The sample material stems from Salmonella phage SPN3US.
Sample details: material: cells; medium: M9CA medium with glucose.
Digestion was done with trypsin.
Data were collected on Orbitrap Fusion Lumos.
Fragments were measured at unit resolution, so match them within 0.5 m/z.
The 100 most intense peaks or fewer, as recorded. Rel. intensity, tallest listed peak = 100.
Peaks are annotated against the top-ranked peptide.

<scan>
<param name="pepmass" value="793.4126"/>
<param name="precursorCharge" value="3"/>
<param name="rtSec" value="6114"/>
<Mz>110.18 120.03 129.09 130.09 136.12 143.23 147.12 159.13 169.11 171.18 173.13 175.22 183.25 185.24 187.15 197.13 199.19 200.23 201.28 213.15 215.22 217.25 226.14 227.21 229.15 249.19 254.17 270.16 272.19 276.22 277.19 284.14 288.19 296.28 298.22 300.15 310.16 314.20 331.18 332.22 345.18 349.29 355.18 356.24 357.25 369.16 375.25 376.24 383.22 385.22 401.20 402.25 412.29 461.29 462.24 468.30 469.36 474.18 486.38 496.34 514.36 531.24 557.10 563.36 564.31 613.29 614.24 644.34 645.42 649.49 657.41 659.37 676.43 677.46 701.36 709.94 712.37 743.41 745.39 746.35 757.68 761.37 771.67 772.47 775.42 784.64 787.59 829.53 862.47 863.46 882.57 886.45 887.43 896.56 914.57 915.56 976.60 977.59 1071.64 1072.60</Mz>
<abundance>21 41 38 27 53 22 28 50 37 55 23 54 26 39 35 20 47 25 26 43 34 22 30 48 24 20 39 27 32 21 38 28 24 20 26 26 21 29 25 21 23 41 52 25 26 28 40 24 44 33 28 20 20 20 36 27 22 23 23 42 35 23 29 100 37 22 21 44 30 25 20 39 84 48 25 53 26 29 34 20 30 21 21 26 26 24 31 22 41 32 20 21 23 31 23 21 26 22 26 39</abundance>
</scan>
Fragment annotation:
* 175.22 = y1
* 349.29 = y3
* 462.24 = y4
* 563.36 = y5
* 676.43 = y6
* 862.47 = y7
* 976.60 = y8
* 709.94 = y12^2
* 745.39 = y13^2
* 187.15 = b2
* 288.19 = b3
* 401.20 = b4
* 514.36 = b5
* 169.11 = b2-H2O
* 270.16 = b3-H2O
* 383.22 = b4-H2O
* 496.34 = b5-H2O
* 772.47 = b7-H2O
* 486.38 = a5
* 787.59 = precursor-H2O^3
* 136.12 = imm. Y
* 159.13 = imm. W
* 564.31 = y5 iso1
Matches: {"EGTILYIVAPESENWLTLSSR": "confident"}
Modifications: none; Intensity explained: 31%; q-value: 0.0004; Taxon: Salmonella phage; Measured neutral mass: 2377.216 Da; Order taken from the database: E1-G2, Y6-V8, P10-E13